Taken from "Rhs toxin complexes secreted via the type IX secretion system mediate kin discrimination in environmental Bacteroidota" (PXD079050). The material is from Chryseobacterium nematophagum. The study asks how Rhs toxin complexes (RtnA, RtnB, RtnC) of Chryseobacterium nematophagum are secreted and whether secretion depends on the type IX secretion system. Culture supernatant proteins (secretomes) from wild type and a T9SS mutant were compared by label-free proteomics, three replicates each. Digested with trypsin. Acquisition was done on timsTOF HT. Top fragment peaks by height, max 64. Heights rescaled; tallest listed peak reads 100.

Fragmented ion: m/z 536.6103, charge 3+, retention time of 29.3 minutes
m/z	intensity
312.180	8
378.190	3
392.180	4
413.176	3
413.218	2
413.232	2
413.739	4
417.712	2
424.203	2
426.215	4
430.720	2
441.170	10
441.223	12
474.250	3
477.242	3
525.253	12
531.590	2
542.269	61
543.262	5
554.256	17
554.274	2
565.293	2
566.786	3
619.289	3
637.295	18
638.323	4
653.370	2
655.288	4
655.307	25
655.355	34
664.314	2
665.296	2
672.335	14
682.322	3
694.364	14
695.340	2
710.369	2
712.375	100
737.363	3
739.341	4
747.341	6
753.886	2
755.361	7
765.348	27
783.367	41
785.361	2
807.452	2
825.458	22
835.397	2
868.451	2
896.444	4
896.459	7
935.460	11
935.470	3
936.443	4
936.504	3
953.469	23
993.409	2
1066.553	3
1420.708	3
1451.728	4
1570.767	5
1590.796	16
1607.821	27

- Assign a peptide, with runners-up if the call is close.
  TSDHLTQLGLTEHR (confident, 99%)

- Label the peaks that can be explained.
  y2 312.18; b7²⁺ 392.18; a4 413.18; y7²⁺ 413.23; b4 441.17; y3 441.22; b9²⁺ 477.24; y4 542.27; b5 554.26; b6-H2O 637.30; y5-NH3 638.32; b6 655.31; y5 655.36; y6-H2O 694.36; y6-NH3 695.34; y12²⁺ 710.37; y6 712.38; y13²⁺ 753.89; b7-H2O 765.35; b7 783.37; y7-H2O 807.45; y7 825.46; a8 868.45; b8 896.44; b9-H2O 935.46; b9-NH3 936.44; y8-NH3 936.50; b9 953.47; b10 1066.55; parent 1607.82